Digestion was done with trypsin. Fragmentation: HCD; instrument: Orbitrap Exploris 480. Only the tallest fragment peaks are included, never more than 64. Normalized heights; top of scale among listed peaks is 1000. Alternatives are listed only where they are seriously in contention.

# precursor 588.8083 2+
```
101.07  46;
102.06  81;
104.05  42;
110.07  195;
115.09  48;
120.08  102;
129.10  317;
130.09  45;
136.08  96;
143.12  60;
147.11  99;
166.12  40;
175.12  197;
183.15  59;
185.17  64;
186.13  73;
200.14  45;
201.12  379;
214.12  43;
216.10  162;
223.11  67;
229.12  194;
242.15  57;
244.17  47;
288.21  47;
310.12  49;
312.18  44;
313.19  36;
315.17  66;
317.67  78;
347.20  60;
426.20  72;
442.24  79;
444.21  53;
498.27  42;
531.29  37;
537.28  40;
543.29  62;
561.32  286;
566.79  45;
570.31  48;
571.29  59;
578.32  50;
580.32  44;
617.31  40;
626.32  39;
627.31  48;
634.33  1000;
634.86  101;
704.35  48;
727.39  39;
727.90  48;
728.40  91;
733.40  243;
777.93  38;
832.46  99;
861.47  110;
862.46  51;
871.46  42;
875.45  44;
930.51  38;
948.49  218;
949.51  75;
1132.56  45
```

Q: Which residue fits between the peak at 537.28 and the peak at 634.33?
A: Gap 97.05: proline (P), residue mass 97.05.

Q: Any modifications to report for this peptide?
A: No, there is none to report.

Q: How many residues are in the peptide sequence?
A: Length: 10 residues.

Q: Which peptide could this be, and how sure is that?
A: DLSQVPQAYR
Probability: 99%

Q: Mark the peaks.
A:
mz,ion
101.07,imm. Q
136.08,imm. Y
175.12,y1
201.12,a2
216.10,internal SQ
229.12,b2
315.17,internal SQV
317.67,y5^2
426.20,b4-18
444.21,b4
531.29,y9^2
537.28,y4
543.29,b5
617.31,y5-17
634.33,y5
733.40,y6
861.47,y7
948.49,y8

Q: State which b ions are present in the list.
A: b2, b4 and b5.